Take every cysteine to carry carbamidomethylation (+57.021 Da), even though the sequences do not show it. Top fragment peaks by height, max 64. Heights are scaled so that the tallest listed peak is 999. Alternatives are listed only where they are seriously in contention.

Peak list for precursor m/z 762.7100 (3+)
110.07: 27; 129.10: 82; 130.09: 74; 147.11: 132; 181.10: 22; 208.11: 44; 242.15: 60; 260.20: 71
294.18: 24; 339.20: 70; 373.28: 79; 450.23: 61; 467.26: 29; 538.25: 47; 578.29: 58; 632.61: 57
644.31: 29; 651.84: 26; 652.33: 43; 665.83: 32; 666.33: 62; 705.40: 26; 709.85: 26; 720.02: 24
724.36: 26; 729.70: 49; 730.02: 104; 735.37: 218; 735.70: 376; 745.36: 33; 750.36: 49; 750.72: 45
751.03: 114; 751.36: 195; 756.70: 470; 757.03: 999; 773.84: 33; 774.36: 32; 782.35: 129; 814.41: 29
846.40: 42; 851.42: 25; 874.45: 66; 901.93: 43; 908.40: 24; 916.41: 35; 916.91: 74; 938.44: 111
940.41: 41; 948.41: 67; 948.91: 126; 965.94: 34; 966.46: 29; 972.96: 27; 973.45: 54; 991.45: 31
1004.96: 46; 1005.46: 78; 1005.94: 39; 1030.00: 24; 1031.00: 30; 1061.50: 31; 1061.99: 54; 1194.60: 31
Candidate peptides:
* QPLQQKPYNNHSEM(+15.99)SDLLK (0.99)
Modifications: oxidation on M14
Source protein: m7GpppN-mRNA hydrolase (DCP2, Q8IU60)
Species: Homo sapiens
Precursor neutral mass: 2285.108 Da
Residues whose order the peaks leave open: P7-N10, E13-D16
Identified fragments: 110.07 -> imm H | 129.10 -> y1-H2O+ | 130.09 -> y1-NH3+ | 147.11 -> y1+ | 208.11 -> b2-H2O+ | 242.15 -> internal LQ | 260.20 -> y2+ | 339.20 -> b3+ | 373.28 -> y3+ | 450.23 -> b4-NH3+ | 467.26 -> b4+ | 538.25 -> y9++ | 578.29 -> b5-NH3+ | 665.83 -> b11-H2O++ | 666.33 -> b11-NH3++ | 705.40 -> b6-H2O+ | 720.02 -> y18+++ | 750.36 -> y13-CH4SO++ | 756.70 -> p-H2O+++ | 757.03 -> p-NH3+++ | 773.84 -> y13-NH3++ | 774.36 -> b13-NH3++ | 782.35 -> y13++ | 814.41 -> y14-CH4SO++ | 846.40 -> y14++ | 851.42 -> y7+ | 874.45 -> y8-CH4SO+ | 901.93 -> y15-NH3++ | 938.44 -> y8+ | 948.41 -> b16-H2O++ | 948.91 -> b16-NH3++ | 965.94 -> y16-NH3++ | 1004.96 -> b17-H2O++ | 1005.46 -> b17-NH3++ | 1031.00 -> y17++ | 1061.50 -> b18-H2O++ | 1061.99 -> b18-NH3++ | 1194.60 -> b10-NH3+

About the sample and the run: The analysed material came from Homo sapiens. Proteins were digested with trypsin. Peptide fragmentation: HCD.